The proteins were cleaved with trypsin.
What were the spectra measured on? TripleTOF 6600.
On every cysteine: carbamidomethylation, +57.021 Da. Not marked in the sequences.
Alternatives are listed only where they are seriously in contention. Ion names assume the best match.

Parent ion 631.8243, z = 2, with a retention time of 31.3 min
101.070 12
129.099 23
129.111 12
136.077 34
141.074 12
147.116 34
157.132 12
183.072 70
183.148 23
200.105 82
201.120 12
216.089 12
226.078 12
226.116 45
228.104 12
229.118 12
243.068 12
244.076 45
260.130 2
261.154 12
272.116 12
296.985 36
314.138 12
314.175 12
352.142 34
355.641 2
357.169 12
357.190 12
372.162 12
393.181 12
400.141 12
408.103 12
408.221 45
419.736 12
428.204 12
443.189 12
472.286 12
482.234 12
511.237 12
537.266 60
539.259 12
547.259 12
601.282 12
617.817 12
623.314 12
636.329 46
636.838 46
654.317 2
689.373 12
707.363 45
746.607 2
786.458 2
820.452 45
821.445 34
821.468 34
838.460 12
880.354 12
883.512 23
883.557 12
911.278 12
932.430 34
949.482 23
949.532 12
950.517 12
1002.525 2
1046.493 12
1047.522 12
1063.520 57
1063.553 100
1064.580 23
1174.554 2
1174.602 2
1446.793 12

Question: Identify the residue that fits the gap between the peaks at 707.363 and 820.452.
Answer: That is a gap of 113.089, so it matches leucine or isoleucine (L/I) (residue mass 113.084).

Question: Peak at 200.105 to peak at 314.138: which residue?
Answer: Peak-to-peak difference 114.033; matches asparagine (N), residue mass 114.043.

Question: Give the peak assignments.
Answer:
  147.116 y1
  261.154 y2
  408.221 y3
  537.266 y4
  636.329 y5
  707.363 y6
  820.452 y7
  949.482 y8
  1063.553 y9
  200.105 b2
  314.138 b3
  443.189 b4
  1002.525 b9
  129.099 y1-H2O
  689.373 y6-H2O
  1046.493 y9-NH3
  1174.554 y10-NH3
  183.072 b2-NH3
  539.259 b5-NH3
  623.314 parent-NH3(2+)
  201.120 VE-CO internal
  229.118 VE internal
  314.175 EIA internal
  357.169 NEI internal
  101.070 immonium Q
  821.445 y7 13C
  821.468 y7 13C

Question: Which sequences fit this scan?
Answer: AQNEIAVEFNK
Confidence: 0.99

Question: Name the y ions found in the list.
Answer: y1, y2, y3, y4, y5, y6, y7, y8 and y9.